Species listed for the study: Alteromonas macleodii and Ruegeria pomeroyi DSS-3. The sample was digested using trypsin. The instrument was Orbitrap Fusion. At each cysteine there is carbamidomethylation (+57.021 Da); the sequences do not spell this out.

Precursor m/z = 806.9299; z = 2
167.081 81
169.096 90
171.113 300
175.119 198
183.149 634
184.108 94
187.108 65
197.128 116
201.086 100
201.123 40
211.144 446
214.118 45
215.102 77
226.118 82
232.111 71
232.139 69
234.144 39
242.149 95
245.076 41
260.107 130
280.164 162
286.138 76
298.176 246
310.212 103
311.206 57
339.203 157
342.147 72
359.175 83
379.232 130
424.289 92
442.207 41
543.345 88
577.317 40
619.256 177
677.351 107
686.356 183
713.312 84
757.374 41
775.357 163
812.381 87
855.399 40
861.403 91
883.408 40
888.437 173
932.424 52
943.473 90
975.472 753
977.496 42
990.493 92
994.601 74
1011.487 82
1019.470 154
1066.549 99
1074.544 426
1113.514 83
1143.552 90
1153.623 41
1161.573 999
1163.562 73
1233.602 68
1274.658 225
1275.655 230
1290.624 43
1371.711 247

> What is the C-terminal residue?
It is alanine (A).

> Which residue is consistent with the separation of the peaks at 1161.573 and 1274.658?
gap=113.085; residue=leucine or isoleucine (L/I); residue mass=113.084

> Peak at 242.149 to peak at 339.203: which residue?
Gap: 97.054 | Match: proline (P) | Residue mass: 97.053

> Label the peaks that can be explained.
- 169.096: int AP
- 171.113: b2
- 183.149: int PL-CO
- 187.108: int SV
- 201.086: y2-H2O
- 201.123: int LS
- 211.144: int PL
- 226.118: int GAP
- 242.149: b3
- 245.076: int DE
- 280.164: int PLS-H2O
- 286.138: int PST
- 298.176: int PLS
- 311.206: a4
- 339.203: b4
- 619.256: y6
- 677.351: y13-H2O^2
- 686.356: y13^2
- 775.357: y7
- 888.437: y8
- 975.472: y9
- 994.601: b10
- 1074.544: y10
- 1143.552: y11-H2O
- 1161.573: y11
- 1274.658: y12
- 1275.655: y12 13C
- 1371.711: y13

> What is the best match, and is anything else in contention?
LGAPLSVSIRPSTDEA (confidence 99%)